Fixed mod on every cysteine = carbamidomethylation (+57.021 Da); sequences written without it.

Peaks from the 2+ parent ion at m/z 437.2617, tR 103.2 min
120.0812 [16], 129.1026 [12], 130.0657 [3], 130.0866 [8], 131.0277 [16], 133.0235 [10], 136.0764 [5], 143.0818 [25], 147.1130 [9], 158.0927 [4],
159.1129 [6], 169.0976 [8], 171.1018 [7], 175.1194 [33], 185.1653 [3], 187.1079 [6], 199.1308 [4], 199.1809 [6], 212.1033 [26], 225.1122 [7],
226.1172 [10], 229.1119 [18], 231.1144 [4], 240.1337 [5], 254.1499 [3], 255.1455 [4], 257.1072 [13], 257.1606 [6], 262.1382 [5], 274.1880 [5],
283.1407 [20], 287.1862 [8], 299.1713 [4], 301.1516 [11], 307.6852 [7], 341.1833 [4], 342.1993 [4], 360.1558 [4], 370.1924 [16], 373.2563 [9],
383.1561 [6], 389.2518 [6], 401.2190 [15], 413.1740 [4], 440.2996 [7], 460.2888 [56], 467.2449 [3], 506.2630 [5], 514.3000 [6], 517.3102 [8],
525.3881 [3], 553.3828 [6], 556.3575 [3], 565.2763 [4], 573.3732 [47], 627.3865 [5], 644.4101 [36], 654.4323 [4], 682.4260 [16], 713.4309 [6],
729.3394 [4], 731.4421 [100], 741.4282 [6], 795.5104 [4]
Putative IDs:
  [Carbamyl]-VSALSVVR	near certain, 99%
Chemical formula: C37H68N12O12 | Mass error: +1.0 ppm | Explained intensity: 56% | Protein: Electrogenic aspartate/glutamate antiporter SLC25A13, mitochondrial (SLC25A13, Q9UJS0) | Organism: Homo sapiens
Interpreted peaks: 175.1194 is y1 | 274.1880 is y2 | 373.2563 is y3 | 460.2888 is y4 | 573.3732 is y5 | 644.4101 is y6 | 731.4421 is y7 | 143.0818 is b1 | 301.1516 is b3 | 158.0927 is y1-NH3 | 257.1606 is y2-NH3 | 627.3865 is y6-NH3 | 713.4309 is y7-H2O | 212.1033 is b2-H2O | 283.1407 is b3-H2O | 159.1129 is internal SV-CO | 169.0976 is internal SV-H2O | 187.1079 is internal SV

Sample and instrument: The material is from Homo sapiens. Sample details: run type: fraction series; strain: HEK293; material: cells; dose: 250 µg peptide; fraction: 05. The digesting enzyme was trypsin. Fragmentation = HCD.